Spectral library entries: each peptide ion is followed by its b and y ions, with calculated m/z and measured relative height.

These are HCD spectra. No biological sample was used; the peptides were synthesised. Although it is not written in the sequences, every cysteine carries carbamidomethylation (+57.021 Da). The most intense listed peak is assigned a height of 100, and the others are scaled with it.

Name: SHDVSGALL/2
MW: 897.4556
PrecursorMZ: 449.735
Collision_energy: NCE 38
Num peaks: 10
132.1019 90 y1
225.0982 75 b2
245.1860 19 y2
340.1252 100 b3
384.1878 2 b8++
439.1936 32 b4
526.2256 9 b5
583.2471 37 b6
654.2842 52 b7
767.3682 3 b8

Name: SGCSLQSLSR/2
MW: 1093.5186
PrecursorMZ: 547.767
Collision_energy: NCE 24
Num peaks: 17
145.0608 7 b2
175.1190 11 y1
262.1510 34 y2
305.0914 41 b3
375.2350 10 y3
392.1234 11 b4
462.2671 67 y4
475.7398 81 y8++
504.2506 7 y9++
505.2075 19 b5
590.3256 96 y5
633.2661 12 b6
703.4097 42 y6
720.2981 3 b7
790.4418 100 y7
833.3822 6 b8
950.4724 9 y8

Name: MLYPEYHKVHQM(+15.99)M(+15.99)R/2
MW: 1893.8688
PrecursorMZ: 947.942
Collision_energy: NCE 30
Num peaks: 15
175.1190 17 y1
245.1318 52 b2
408.1952 16 b3
597.2484 15 y4
631.3000 18 y9++
734.3073 25 y5
744.3477 100 y11++
825.8794 20 y12++
833.3757 15 y6
934.4128 16 b7
961.4706 20 y7
1062.5077 25 b8
1098.5295 25 y8
1161.5762 13 b9
1487.6882 10 y11

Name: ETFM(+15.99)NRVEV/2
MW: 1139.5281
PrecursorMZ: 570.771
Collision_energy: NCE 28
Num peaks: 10
118.0863 55 y1
231.0975 31 b2
247.1288 20 y2
455.7262 43 y7++
502.2984 30 y4
616.3413 97 y5
763.3767 100 y6
894.4138 33 b7
910.4451 95 y7
1023.4564 20 b8

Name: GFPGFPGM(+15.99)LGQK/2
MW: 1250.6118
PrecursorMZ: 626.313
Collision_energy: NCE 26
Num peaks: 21
147.1128 1 y1
205.0972 2 b2
275.1714 1 y2
302.1499 8 b3
332.1928 1 y3
359.1714 2 b4
373.6969 1 y7++
445.2769 1 y4
447.2311 3 y8++
475.7419 1 y9++
506.2398 5 b5
524.2682 100 y10++
592.3123 1 y5
597.8024 1 y11++
649.3338 1 y6
746.3865 26 y7
893.4550 2 y8
920.4335 1 b9
950.4764 5 y9
1047.5292 5 y10
1105.5135 1 b11

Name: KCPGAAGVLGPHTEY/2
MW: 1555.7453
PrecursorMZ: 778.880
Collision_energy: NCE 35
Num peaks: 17
182.0812 17 y1
289.1329 100 b2
549.2303 22 y4
573.2979 8 b12++
634.8171 13 y13++
646.2831 36 y5
703.3046 51 y6
741.3712 7 b8
816.3887 40 y7
854.4553 6 b9
911.4767 9 b10
915.4570 9 y8
972.4785 28 y9
1043.5156 20 y10
1114.5527 11 y11
1171.5742 17 y12
1268.6270 72 y13

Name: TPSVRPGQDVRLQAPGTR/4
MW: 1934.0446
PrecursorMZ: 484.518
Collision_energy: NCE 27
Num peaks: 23
175.1190 2 y1
199.1077 9 b2
215.6241 2 y4++
271.1583 1 b5++
333.1881 1 y3
385.2082 1 b4
412.2247 1 b8++
430.2408 3 y4
449.7645 1 y8++
465.5881 1 y13+++
469.7382 1 b9++
478.9319 1 b13+++
499.2987 40 y9++
501.2780 1 y5
502.6110 1 b14+++
517.6218 4 y14+++
550.6447 10 y15+++
553.9691 4 b16+++
556.8122 2 y10++
579.6553 100 y16+++
612.0062 56 y17+++
649.3522 1 y12++
697.8786 2 y13++